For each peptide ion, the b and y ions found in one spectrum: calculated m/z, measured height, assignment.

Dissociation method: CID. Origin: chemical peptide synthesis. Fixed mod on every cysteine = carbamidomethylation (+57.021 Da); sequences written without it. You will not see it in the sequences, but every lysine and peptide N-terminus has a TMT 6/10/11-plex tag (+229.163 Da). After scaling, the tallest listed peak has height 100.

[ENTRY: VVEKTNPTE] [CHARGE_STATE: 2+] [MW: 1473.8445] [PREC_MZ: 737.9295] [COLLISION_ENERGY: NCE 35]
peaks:
> 249.108 (1) "y2"
> 329.239 (11) "b1"
> 346.161 (5) "y3"
> 428.307 (6) "b2"
> 457.807 (8) "b4 2+"
> 460.204 (1) "y4"
> 508.331 (10) "b5 2+"
> 557.350 (13) "b3"
> 565.353 (100) "b6 2+"
> 573.814 (2) "y8 2+"
> 613.879 (9) "b7 2+"
> 664.403 (35) "b8 2+"
> 914.608 (4) "b4"
> 918.509 (10) "y6"
> 1015.655 (4) "b5"
> 1047.552 (8) "y7"
> 1129.698 (17) "b6"
> 1146.620 (17) "y8"

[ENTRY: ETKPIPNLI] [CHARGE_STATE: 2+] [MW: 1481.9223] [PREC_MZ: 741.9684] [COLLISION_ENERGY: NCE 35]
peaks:
> 359.213 (7) "b1"
> 456.282 (27) "y4"
> 457.789 (7) "b4 2+"
> 460.260 (3) "b2"
> 514.331 (100) "b5 2+"
> 562.858 (6) "b6 2+"
> 619.879 (93) "b7 2+"
> 666.419 (8) "y6"
> 676.421 (80) "b8 2+"
> 817.518 (29) "b3"
> 914.571 (4) "b4"
> 1023.676 (4) "y7"
> 1027.655 (80) "b5"
> 1124.724 (7) "y8"
> 1238.751 (2) "b7"

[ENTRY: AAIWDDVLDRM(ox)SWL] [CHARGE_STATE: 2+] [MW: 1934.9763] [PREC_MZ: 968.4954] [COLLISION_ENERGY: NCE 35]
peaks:
> 372.244 (2) "b2"
> 485.328 (3) "b3"
> 671.408 (1) "b4"
> 692.875 (1) "b10 2+"
> 708.350 (3) "y5"
> 786.435 (9) "b5"
> 809.908 (2) "b12 2+"
> 901.462 (8) "b6"
> 902.948 (5) "b13 2+"
> 936.461 (100) "y7"
> 1000.530 (1) "b7"
> 1035.529 (3) "y8"
> 1113.614 (1) "b8"
> 1150.556 (4) "y9"
> 1228.641 (6) "b9"
> 1451.662 (1) "y11"

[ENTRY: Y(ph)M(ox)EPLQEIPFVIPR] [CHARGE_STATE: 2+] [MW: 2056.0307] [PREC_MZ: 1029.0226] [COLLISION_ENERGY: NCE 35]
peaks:
> 385.256 (14) "y3"
> 473.200 (12) "b1"
> 484.324 (7) "y4"
> 485.790 (3) "y8 2+"
> 549.819 (2) "y9 2+"
> 606.361 (2) "y10 2+"
> 620.235 (5) "b2"
> 631.393 (2) "y5"
> 719.409 (4) "y12 2+"
> 728.445 (100) "y6"
> 749.278 (21) "b3"
> 792.926 (6) "y13 2+"
> 841.529 (48) "y7"
> 846.331 (5) "b4"
> 959.415 (16) "b5"
> 970.572 (39) "y8"
> 1087.473 (10) "b6"
> 1098.631 (12) "y9"
> 1211.715 (7) "y10"
> 1216.516 (27) "b7"
> 1308.767 (41) "y11"
> 1329.600 (57) "b8"
> 1426.653 (2) "b9"
> 1437.810 (5) "y12"
> 1573.721 (5) "b10"
> 1584.845 (5) "y13"
> 1672.790 (11) "b11"
> 1785.874 (17) "b12"
> 1882.926 (5) "b13"

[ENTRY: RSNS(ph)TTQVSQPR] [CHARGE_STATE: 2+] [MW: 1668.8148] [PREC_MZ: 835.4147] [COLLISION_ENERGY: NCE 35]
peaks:
> 272.172 (42) "y2"
> 386.271 (49) "b1"
> 400.230 (26) "y3"
> 473.303 (5) "b2"
> 478.724 (7) "b6 2+"
> 487.262 (75) "y4"
> 542.245 (6) "y9 2+"
> 542.753 (9) "b7 2+"
> 586.331 (53) "y5"
> 587.346 (44) "b3"
> 592.287 (14) "b8 2+"
> 599.267 (6) "y10 2+"
> 642.783 (8) "y11 2+"
> 699.832 (57) "b10 2+"
> 714.389 (88) "y6"
> 748.359 (44) "b11 2+"
> 754.345 (89) "b4"
> 815.437 (76) "y7"
> 916.485 (100) "y8"
> 956.440 (13) "b6"
> 1083.483 (17) "y9"
> 1084.499 (41) "b7"
> 1183.567 (73) "b8"
> 1284.558 (37) "y11"
> 1398.658 (52) "b10"
> 1495.710 (8) "b11"